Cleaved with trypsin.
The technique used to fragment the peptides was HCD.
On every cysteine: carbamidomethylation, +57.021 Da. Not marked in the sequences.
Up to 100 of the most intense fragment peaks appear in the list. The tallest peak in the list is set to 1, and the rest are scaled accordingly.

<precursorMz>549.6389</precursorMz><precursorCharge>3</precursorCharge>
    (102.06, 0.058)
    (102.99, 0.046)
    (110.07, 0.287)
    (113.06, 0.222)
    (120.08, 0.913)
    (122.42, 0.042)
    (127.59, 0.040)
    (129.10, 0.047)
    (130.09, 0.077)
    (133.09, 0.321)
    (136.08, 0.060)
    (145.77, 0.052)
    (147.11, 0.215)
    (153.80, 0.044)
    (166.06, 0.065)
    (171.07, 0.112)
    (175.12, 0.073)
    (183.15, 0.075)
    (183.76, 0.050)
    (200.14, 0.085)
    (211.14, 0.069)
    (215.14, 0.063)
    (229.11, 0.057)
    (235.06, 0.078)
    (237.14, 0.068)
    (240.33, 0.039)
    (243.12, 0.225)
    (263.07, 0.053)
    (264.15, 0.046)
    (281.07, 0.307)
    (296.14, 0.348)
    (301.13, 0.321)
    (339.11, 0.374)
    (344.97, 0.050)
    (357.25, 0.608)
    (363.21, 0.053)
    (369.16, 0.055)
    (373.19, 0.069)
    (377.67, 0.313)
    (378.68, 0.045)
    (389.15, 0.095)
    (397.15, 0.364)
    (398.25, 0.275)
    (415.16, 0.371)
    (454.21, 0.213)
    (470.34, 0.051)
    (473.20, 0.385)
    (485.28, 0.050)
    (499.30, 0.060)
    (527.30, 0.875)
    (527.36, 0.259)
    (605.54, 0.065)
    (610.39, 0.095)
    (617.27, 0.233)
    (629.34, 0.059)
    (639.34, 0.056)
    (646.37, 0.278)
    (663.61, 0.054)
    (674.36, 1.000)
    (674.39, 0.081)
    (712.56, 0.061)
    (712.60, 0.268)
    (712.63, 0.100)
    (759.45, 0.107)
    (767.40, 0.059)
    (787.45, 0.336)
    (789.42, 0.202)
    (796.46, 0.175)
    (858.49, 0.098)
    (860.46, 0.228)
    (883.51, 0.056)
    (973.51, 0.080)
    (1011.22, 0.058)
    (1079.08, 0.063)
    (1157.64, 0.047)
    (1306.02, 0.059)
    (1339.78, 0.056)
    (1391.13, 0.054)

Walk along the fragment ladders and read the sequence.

Precursor at m/z 549.6389 and 3+, hence neutral mass 1645.895 Da.

The y-ion series, read from the C-terminus, with a start of 19.018 (water plus a proton):
y1 147.11: +128.09 = K
y3 357.25: +210.14 = a gap that fits L/I + P (order open)
y4 470.34: +113.09 = L/I
y5 527.36: +57.02 = G
y6 674.39: +147.03 = M(+15.99)
y7 789.42: +115.03 = D
y8 860.46: +71.04 = A
Last y -> MH+ (whole peptide): 786.44 = a gap, left open

b ladder, starting at 1.007 for a proton, read from the N-terminus:
b ion 398.25: +397.24 = a gap, left open
b ion 527.30: +129.05 = E
b ion 674.36: +147.06 = F
b ion 787.45: +113.09 = L/I
b ion 858.49: +71.04 = A
b ion 973.51: +115.02 = D

These singly charged ions give only part of the sequence: (397.24 Da)EFLADM[Oxidation]GL(210.14 Da)K. Read L as L or I.

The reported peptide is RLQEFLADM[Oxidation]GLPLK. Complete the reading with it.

RLQ accounts for the 397.24 gap (calc. 397.244).
PL accounts for the 210.14 gap (calc. 210.137).
The peptide's calculated mass is 1645.886 Da.

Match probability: 99%
Fragment ions: y1 +K (147.11); y3 +PL (357.25); y4 +L (470.34); y5 +G (527.36); y6 +M[Oxidation] (674.39); y7 +D (789.42); y8 +A (860.46); b3 +RLQ (398.25); b4 +E (527.30); b4++ (264.15); b5 +F (674.36); b6 +L (787.45); b7 +A (858.49); b8 +D (973.51); y1-H2O (129.10); y1-NH3 (130.09); y6-CH4SO (610.39); y8-CH4SO (796.46); a4 (499.30); a5 (646.37); a6 (759.45); int. LP-CO (183.15); int. LP (211.14); int. DM[Oxidation] (263.07); immonium E (102.06); immonium F (120.08)